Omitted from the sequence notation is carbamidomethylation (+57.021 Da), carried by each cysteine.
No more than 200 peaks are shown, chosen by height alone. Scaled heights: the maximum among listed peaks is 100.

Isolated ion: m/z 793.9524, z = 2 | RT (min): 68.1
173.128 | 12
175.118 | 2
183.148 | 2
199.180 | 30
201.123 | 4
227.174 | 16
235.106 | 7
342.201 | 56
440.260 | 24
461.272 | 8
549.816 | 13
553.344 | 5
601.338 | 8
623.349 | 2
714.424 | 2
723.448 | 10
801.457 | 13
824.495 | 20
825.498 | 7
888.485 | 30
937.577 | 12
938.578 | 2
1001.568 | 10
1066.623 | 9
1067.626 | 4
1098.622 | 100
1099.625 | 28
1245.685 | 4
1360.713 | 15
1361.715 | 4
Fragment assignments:
m/z 1098.622: y11
m/z 342.201: b3
m/z 199.180: a2
m/z 888.485: y9
m/z 1099.625: y11 M+1
m/z 227.174: b2
m/z 1360.713: y13
m/z 549.816: y11²⁺
m/z 801.457: y8
m/z 1001.568: y10
m/z 601.338: y6
m/z 1245.685: y12
m/z 1361.715: y13 M+1
m/z 623.349: y12²⁺
m/z 175.118: y1
m/z 714.424: y7
Best match: LIDFPLSSLANAGIR, probability 99%
PTMs: none | Elemental formula: C72H119N19O21 | Bond coverage: 9 of 14 | Stretches of unproven order: A10-I14
Likely co-fragmented peptide: SLGDFELTGLLPAPR (2+), giving b2 201.123, y4 440.260, y5 553.344, y7 723.448, y8 824.495, y9 937.577, y10 1066.623

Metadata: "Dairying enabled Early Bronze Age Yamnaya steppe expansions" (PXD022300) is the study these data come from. Recorded for this sample: organism: Homo sapiens; material: dental calculus (ancient). The enzyme used for digestion was trypsin. Instrument: Q Exactive HF.